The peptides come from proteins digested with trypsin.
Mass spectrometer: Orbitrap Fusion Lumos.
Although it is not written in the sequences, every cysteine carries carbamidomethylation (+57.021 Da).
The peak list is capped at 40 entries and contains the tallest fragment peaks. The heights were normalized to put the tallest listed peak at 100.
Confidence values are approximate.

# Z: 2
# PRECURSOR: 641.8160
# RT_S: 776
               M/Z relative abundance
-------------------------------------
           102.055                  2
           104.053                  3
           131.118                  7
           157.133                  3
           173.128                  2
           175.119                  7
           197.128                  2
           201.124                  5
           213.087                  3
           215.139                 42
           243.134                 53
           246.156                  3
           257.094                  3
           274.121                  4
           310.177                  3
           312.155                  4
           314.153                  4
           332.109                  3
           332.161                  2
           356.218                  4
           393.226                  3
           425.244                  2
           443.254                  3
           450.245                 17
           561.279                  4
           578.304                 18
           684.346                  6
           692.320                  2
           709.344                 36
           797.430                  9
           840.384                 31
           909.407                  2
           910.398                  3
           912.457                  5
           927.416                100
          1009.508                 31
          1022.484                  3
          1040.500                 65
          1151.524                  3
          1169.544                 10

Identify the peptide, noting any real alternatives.
LEISMMQGFAR
Chance of being right: 99%
Next best: none found

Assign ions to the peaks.
175.119  y1
246.156  y2
393.226  y3
450.245  y4
578.304  y5
709.344  y6
840.384  y7
927.416  y8
1040.500  y9
1169.544  y10
243.134  b2
356.218  b3
443.254  b4
561.279  y5-17
692.320  y6-17
909.407  y8-18
910.398  y8-17
1022.484  y9-18
1151.524  y10-18
215.139  a2
173.128  int IS-28
201.124  int IS
314.153  int ISM-18
332.161  int ISM
102.055  imm E
104.053  imm M

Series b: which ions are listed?
b2, b3 and b4.

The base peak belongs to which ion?
The peak at m/z 927.416 comes from y8, that is, the last 8 residues (SMMQGFAR), charge 1+.

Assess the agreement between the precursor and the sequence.
That is an error of -2.7 ppm, since the calculated m/z is 641.8178.